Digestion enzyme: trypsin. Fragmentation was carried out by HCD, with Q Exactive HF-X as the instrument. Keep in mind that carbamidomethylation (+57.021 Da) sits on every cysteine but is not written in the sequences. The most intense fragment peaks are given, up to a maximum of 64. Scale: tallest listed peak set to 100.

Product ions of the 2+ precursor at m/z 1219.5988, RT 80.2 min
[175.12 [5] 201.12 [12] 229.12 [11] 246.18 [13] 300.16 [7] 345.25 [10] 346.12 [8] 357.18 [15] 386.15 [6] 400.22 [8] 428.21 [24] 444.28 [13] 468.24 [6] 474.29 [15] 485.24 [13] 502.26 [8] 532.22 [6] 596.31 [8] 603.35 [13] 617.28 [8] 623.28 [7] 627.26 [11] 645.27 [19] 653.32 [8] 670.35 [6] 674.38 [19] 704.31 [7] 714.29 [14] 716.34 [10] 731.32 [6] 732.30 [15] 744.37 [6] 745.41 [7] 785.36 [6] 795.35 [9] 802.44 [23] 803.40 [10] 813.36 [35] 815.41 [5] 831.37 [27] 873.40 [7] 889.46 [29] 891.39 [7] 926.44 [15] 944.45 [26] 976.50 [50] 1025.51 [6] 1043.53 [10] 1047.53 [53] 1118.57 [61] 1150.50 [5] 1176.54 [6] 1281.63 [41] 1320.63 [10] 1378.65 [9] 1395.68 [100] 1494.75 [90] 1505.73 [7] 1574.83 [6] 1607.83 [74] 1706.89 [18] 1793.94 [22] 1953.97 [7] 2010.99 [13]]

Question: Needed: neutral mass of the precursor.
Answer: The m/z less the proton mass (1.00728), all multiplied by 2, is 2437.183 Da.

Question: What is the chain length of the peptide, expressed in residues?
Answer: 25 residues.

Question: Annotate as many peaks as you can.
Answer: {"246.18": "y2+ +VK", "345.25": "y3+ +V", "474.29": "y4+ +E", "674.38": "y6+ +AE", "745.41": "y7+ +A", "802.44": "y8+ +G", "889.46": "y9+ +S", "976.50": "y10+ +S", "1047.53": "y11+ +A", "1118.57": "y12+ +A", "1281.63": "y13+ +Y", "1395.68": "y14+ +N", "1494.75": "y15+ +V", "1607.83": "y16+ +I", "1706.89": "y17+ +V", "1793.94": "y18+ +S", "1953.97": "y19+ +C", "2010.99": "y20+ +G", "229.12": "b2+ +DL", "300.16": "b3+ +A", "357.18": "b4+ +G", "428.21": "b5+ +A", "485.24": "b6+ +G", "645.27": "b7+ +C", "732.30": "b8+ +S", "831.37": "b9+ +V", "944.45": "b10+ +I", "1043.53": "b11+ +V", "1320.63": "b13+ +NY", "1378.65": "y14-NH3+", "627.26": "b7-H2O+", "714.29": "b8-H2O+", "813.36": "b9-H2O+", "926.44": "b10-H2O+", "1025.51": "b11-H2O+", "201.12": "a2+", "400.22": "a5+", "346.12": "internal GAGC"}

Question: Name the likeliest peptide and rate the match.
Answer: DLAGAGCSVIVNYAASSGAAEEVVK (prob. 0.99)